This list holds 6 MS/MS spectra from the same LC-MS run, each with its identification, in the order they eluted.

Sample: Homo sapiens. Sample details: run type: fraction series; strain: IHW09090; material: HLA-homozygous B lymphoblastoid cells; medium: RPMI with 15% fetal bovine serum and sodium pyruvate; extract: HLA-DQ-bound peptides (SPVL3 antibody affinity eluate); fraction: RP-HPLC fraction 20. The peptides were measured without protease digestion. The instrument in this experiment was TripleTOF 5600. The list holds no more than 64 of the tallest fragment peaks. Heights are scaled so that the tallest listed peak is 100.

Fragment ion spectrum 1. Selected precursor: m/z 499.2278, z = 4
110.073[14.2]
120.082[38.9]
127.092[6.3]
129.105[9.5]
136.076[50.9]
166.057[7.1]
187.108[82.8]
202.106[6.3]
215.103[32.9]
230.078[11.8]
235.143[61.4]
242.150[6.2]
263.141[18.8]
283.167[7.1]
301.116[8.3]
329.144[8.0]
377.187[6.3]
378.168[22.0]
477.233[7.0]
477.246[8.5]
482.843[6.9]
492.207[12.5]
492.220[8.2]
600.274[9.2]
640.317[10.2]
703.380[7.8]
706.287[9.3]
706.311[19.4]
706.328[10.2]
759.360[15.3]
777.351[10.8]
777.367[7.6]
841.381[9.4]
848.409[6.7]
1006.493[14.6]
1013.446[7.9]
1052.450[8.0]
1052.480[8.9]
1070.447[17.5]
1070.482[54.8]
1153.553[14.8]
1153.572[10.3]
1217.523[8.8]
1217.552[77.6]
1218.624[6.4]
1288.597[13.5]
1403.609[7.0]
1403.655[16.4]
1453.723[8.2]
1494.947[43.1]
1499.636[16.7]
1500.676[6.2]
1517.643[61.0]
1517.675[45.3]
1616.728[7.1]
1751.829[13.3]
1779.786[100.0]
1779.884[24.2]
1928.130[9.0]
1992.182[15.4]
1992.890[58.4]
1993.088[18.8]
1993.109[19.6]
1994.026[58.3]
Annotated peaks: 841.381: y_7, 1013.446: y_9 +TA, 1070.482: y_10 +G, 1217.552: y_11 +F, 1288.597: y_12 +A, 1403.609: y_13 +D, 1517.643: y_14 +N, 1616.728: y_15 +V, 1779.786: y_16 +Y, 215.103: b_2 +DV, 378.168: b_3 +Y, 477.233: b_4 +V, 706.311: b_6 +ND, 777.351: b_7 +A, 759.360: b_14^2+, 640.317: y_6-64, 848.409: y_8-64, 1052.480: y_10-18, 1153.553: y_11-64, 600.274: y_11-18^2+, 1499.636: y_14-18, 1500.676: b_14-17, 187.108: a_2, 230.078: int ND, 235.143: int VY-28, 263.141: int VY, 301.116: int NDA, 329.144: int VND, 492.207: int YVND, 110.073: imm. H, 120.082: imm. F, 136.076: imm. Y
Sequence: DVYVNDAFGTAHRAHSSM(+15.99)
Conf.: 98%
Runners-up: n/a
Backbone bonds with an ion: 10 of 17; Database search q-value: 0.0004

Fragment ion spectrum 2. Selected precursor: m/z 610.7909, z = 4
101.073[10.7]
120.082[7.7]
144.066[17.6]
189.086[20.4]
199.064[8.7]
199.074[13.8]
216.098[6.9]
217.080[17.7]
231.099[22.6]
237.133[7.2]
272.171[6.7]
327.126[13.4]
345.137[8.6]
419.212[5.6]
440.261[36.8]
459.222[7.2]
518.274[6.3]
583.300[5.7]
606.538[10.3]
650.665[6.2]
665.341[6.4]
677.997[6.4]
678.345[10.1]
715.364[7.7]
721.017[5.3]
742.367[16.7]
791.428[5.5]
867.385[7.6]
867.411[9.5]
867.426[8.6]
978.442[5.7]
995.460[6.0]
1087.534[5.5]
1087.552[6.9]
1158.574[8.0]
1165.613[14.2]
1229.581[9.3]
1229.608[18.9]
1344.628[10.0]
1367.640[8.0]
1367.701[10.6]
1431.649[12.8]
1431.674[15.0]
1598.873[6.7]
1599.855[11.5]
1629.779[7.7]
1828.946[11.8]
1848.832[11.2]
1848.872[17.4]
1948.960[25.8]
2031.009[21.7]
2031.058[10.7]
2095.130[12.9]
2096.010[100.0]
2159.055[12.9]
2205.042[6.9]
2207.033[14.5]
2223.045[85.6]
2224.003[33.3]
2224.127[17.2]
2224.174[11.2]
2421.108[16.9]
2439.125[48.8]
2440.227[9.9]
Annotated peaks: 440.261: y_4, 1087.534: y_9, 1158.574: y_10 +A, 1229.608: y_11 +A, 1344.628: y_12 +D, 1431.674: y_13 +S, 1948.960: y_17, 2096.010: y_18 +F, 217.080: b_2 +DT, 345.137: b_3 +Q, 1165.613: y_11-64, 2207.033: y_19-17, 199.074: b_2-18, 327.126: b_3-18, 189.086: a_2, 606.538: parent-17^4+, 518.274: int VRFD, 120.082: imm. F
Sequence: DTQFVRFDSDAASQRM(+15.99)EPRAP
Conf.: 90%
Runners-up: n/a
Backbone bonds with an ion: 9 of 20; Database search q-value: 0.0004; From protein: HLA class I histocompatibility antigen, A alpha chain (HLA-A, P04439); Protein positions: 54-74

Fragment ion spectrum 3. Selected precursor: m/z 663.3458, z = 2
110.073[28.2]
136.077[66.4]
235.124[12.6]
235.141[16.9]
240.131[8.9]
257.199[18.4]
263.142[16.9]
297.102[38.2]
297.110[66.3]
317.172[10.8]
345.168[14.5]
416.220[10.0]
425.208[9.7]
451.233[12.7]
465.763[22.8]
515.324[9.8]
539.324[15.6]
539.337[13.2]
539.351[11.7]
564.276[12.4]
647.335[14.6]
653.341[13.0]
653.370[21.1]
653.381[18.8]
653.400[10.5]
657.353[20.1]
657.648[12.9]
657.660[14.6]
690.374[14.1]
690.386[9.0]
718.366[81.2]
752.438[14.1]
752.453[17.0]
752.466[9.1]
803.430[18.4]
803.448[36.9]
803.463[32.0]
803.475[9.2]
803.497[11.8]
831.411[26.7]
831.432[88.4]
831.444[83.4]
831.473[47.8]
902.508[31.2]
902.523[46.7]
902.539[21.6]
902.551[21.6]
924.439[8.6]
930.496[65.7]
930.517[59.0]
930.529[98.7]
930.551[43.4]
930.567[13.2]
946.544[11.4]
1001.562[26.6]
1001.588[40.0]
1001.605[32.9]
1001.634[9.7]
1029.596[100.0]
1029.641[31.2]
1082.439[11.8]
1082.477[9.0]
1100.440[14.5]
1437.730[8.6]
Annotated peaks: 297.110: y_2 +YD, 647.335: b_6, 718.366: b_7 +A, 831.444: b_8 +I, 416.220: b_8^2+, 930.517: b_9 +V, 465.763: b_9^2+, 1029.596: b_10 +V, 690.374: a_7, 902.523: a_9, 1001.588: a_10, 136.077: imm. Y
Sequence: YRGAQAAIVVYD
Conf.: 90%
Runners-up: n/a
Backbone bonds with an ion: 5 of 11; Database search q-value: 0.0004

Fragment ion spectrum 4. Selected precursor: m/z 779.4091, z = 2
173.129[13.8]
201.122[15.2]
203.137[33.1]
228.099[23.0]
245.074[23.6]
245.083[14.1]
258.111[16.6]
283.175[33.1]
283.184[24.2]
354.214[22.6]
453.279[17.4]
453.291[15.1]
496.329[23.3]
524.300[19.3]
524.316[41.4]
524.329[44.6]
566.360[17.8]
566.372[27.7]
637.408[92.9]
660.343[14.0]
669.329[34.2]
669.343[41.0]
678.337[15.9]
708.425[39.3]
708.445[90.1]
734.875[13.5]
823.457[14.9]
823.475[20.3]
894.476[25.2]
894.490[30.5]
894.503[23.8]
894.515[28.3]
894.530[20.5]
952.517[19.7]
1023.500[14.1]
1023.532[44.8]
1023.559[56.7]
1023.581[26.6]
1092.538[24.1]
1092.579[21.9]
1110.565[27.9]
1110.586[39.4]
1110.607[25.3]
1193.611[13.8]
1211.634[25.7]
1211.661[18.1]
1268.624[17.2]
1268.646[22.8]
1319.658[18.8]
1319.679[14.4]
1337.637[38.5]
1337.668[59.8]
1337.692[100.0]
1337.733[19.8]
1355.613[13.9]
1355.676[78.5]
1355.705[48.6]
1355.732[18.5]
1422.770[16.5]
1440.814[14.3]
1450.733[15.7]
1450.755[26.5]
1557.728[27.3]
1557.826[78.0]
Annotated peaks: 203.137: y_2 +IA, 354.214: b_4, 524.316: b_6 +GI, 637.408: b_7 +L, 708.445: b_8 +A, 894.503: b_10 +AD, 1023.559: b_11 +E, 1110.586: b_12 +S, 1211.634: b_13 +T, 1268.646: b_14 +G, 1355.676: b_15 +S, 678.337: b_15^2+, 734.875: b_16^2+ +I, 1092.579: b_12-18, 1193.611: b_13-18, 1337.668: b_15-18, 669.343: b_15-18^2+, 1450.755: b_16-18, 283.175: int PGK, 453.279: int PGKGI
Sequence: APGKGILAADESTGSIA
Conf.: 99%
Runners-up: n/a
Backbone bonds with an ion: 11 of 16; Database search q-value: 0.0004; From protein: Fructose-bisphosphate aldolase A (ALDOA, P04075); Protein positions: 25-41

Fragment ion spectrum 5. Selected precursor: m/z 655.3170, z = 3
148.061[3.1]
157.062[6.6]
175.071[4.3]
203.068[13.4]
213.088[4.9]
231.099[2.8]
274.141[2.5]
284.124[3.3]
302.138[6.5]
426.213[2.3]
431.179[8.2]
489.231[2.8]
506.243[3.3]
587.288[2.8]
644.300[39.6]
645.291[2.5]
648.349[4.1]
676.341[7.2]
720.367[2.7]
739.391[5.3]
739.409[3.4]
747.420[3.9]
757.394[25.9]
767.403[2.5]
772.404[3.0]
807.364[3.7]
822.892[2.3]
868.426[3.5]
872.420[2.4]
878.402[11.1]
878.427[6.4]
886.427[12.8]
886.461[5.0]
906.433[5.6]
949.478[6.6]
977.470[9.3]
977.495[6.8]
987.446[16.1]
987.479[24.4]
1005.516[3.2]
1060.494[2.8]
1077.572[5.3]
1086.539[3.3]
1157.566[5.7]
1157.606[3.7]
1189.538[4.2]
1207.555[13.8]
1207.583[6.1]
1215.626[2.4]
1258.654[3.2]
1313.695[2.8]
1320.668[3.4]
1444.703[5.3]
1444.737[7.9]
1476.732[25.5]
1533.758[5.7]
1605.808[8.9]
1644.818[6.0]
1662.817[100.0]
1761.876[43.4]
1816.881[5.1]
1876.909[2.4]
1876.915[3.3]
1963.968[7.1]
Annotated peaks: 148.061: y_1 +E, 431.179: y_4 +PDA, 587.288: y_5 +R, 644.300: y_6 +G, 757.394: y_7 +L, 886.427: y_8 +E, 987.479: y_9 +T, 1086.539: y_10 +V, 1157.566: y_11 +A, 1313.695: y_12 +R, 1476.732: y_13 +Y, 1605.808: y_14 +E, 1662.817: y_15 +G, 1761.876: y_16 +V, 1876.909: y_17 +D, 203.068: b_2 +SD, 302.138: b_3 +V, 807.364: b_7, 878.402: b_8 +A, 977.470: b_9 +V, 489.231: b_9^2+, 1207.555: b_11 +TE, 1320.668: b_12 +L, 1533.758: b_14 +GR, 1816.881: b_17 +PDA, 868.426: y_8-18, 648.349: y_12-18^2+, 1644.818: y_15-18, 822.892: y_15-18^2+, 872.420: y_16-18^2+, 284.124: b_3-18, 1060.494: b_10-18, 1189.538: b_11-18, 175.071: a_2, 274.141: a_3, 949.478: a_9, 213.088: int PD, 231.099: int TE, 426.213: int GRPD
Sequence: SDVGEYRAVTELGRPDAE
Conf.: 99%
Runners-up: n/a
Backbone bonds with an ion: 15 of 17; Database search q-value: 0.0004; From protein: HLA class II histocompatibility antigen, DR beta 5 chain (HLA-DRB5, Q30154); Protein positions: 71-88

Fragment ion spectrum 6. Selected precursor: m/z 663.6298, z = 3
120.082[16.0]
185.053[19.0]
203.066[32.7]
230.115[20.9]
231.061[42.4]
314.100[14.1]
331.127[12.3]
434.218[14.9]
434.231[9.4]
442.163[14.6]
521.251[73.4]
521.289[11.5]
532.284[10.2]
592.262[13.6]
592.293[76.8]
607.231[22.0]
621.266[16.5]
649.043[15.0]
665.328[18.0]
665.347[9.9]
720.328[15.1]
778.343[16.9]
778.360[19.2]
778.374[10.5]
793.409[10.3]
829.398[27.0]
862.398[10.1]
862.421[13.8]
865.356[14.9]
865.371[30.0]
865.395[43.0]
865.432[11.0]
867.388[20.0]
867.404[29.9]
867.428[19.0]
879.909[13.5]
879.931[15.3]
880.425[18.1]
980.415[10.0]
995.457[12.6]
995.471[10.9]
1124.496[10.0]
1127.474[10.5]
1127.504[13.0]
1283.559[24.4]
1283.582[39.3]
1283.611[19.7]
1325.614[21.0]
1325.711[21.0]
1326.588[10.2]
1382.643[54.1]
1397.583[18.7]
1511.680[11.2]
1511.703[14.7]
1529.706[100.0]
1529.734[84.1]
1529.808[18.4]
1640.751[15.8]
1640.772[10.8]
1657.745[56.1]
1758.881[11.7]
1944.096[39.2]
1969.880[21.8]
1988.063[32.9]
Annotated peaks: 434.218: y_3 +QRM, 521.251: y_4 +S, 592.293: y_5 +A, 778.343: y_7 +DA, 865.395: y_8 +S, 980.415: y_9 +D, 1127.474: y_10 +F, 1283.582: y_11 +R, 1382.643: y_12 +V, 1529.706: y_13 +F, 1657.745: y_14 +Q, 829.398: y_14^2+, 879.909: y_15^2+ +T, 231.061: b_2 +DD, 607.231: b_5 +TQF, 862.398: b_7 +VR, 1124.496: b_9 +FD, 1397.583: b_12 +SDA, 1511.703: y_13-18, 1640.751: y_14-17, 314.100: b_3-18, 442.163: b_4-18, 203.066: a_2, 230.115: int TQ, 120.082: imm. F
Sequence: DDTQFVRFDSDAASQRM
Conf.: 99%
Runners-up: n/a
Backbone bonds with an ion: 12 of 16; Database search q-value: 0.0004; From protein: HLA class I histocompatibility antigen, A alpha chain (HLA-A, P04439); Protein positions: 53-69